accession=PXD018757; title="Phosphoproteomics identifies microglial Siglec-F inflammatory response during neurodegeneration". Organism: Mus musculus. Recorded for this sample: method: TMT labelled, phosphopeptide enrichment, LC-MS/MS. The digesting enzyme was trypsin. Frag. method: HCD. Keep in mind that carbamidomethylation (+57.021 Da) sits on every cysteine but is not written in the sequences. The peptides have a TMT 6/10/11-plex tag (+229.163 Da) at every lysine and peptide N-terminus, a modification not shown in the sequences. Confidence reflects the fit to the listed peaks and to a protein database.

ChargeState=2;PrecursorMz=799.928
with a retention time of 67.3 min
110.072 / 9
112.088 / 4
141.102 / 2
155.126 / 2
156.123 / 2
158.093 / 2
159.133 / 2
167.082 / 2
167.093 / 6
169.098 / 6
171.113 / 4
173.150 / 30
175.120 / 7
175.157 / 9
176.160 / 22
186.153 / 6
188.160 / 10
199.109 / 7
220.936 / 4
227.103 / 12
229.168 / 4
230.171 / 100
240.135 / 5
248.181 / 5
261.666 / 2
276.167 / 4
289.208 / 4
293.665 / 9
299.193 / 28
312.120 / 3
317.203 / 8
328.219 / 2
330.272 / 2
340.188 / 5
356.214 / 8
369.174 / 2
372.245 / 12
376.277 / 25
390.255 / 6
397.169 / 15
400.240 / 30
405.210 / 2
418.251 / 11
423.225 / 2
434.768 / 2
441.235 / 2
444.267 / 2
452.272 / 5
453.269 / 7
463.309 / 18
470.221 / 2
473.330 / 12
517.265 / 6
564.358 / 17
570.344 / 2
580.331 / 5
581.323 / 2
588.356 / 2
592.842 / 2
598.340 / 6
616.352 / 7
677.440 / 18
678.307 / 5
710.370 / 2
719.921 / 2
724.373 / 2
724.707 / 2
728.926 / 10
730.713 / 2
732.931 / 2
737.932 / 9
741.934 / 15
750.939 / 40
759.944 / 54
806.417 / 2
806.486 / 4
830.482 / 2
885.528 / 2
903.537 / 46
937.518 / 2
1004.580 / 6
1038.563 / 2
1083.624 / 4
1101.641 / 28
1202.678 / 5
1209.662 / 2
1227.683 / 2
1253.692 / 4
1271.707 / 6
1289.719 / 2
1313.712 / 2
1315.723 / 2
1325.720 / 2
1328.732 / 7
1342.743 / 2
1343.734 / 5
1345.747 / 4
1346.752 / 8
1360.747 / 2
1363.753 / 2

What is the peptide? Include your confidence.
  S[+79.9663]TPTPELTSK | probable, 85%
  ST[+79.9663]PTPELTSK | outside chance, 15%
The site of the modification is ambiguous.

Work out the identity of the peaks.
230.171 [intact tag], 903.537 [y6], 750.939 [prec-H3PO4++], 400.240 [b2-H3PO4], 1101.641 [y8], 376.277 [y1], 677.440 [y4], 463.309 [y2], 564.358 [y3], 397.169 [b1], 1004.580 [y7], 598.340 [b4-H3PO4], 1202.678 [y9], 678.307 [b4-H2O], 340.188 [int PEL], 452.272 [y6++], 806.486 [y5], 1083.624 [y8-H2O], 885.528 [y6-H2O], 937.518 [b7-H3PO4], 470.221 [a2], 441.235 [int TPEL], 592.842 [y9-H2O++], 1038.563 [b8-H3PO4], 369.174 [a1]